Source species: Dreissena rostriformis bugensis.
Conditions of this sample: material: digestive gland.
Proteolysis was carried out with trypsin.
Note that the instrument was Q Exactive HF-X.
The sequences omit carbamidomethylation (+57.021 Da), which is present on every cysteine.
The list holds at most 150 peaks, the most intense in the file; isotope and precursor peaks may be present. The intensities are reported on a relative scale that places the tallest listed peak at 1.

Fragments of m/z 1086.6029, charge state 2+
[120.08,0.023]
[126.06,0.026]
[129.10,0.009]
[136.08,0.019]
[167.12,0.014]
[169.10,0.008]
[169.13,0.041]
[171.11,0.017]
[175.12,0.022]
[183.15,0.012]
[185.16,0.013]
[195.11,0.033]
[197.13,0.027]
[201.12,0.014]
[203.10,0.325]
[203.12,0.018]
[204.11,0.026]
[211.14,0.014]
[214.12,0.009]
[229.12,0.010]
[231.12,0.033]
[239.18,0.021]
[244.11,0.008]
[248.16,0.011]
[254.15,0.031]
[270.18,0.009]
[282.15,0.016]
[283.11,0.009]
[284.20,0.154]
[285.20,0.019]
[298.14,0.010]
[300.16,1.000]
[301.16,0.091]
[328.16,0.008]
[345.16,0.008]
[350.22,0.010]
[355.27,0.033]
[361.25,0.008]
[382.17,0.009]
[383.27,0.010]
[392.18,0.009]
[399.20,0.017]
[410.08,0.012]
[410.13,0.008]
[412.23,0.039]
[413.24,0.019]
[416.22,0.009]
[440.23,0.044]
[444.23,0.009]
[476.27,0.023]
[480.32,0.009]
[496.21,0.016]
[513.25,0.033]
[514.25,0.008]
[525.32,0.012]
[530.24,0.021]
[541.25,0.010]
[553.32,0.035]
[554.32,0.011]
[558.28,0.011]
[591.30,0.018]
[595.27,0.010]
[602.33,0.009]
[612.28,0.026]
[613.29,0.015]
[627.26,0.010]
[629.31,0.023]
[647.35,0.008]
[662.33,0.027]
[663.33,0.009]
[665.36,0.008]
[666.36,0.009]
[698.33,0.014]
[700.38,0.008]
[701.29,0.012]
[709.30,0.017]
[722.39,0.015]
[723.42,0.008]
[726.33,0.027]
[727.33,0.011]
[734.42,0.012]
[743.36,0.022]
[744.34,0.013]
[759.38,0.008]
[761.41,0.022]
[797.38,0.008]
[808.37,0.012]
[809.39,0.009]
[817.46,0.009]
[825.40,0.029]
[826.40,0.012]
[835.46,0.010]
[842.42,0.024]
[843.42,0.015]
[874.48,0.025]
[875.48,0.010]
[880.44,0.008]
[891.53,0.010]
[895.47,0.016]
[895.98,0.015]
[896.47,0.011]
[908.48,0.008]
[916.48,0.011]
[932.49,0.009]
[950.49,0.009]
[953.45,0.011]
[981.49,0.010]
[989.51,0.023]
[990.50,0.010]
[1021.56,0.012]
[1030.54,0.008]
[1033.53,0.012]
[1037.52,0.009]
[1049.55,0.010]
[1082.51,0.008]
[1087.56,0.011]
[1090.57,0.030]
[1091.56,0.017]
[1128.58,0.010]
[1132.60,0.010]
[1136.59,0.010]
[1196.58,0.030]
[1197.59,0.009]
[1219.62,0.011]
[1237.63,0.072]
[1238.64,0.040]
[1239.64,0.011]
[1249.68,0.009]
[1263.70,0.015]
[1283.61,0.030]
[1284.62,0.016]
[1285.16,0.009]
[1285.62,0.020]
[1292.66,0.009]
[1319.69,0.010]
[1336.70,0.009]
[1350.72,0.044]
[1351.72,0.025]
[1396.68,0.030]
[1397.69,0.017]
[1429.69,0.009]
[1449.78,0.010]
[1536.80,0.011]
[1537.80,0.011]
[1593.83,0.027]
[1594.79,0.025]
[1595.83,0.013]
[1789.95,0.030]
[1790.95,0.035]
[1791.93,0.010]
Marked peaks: 248.16 is y2, 361.25 is y3, 476.27 is y4, 591.30 is y5, 662.33 is y6, 761.41 is y7, 874.48 is y8, 989.51 is y9, 1090.57 is y10, 1237.63 is y11, 1350.72 is y12, 1536.80 is y13, 1593.83 is y14, 1789.95 is y16, 895.47 is y16++, 171.11 is b2, 284.20 is b3, 383.27 is b4, 480.32 is b5, 129.10 is y1-H2O, 1219.62 is y11-H2O, 1021.56 is y19-NH3++, 355.27 is a4, 120.08 is immonium F, 285.20 is b3 iso1, 663.33 is y6 iso1, 875.48 is y8 iso1, 895.98 is y16++ iso1, 896.47 is y16++ iso2, 1091.56 is y10 iso1, 1238.64 is y11 iso1, 1239.64 is y11 iso2, 1351.72 is y12 iso1, 1537.80 is y13 iso1, 1790.95 is y16 iso1
Putative peptide: LGLVPVGWIFTDLVADDLTK
How sure: secure, 99%
Formula: C103H162N22O29
Mass error: +1.6 ppm
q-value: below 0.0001
Protein match: Nuclear protein localization protein 4 homolog (DPMN_026873, A0A9D4LU73)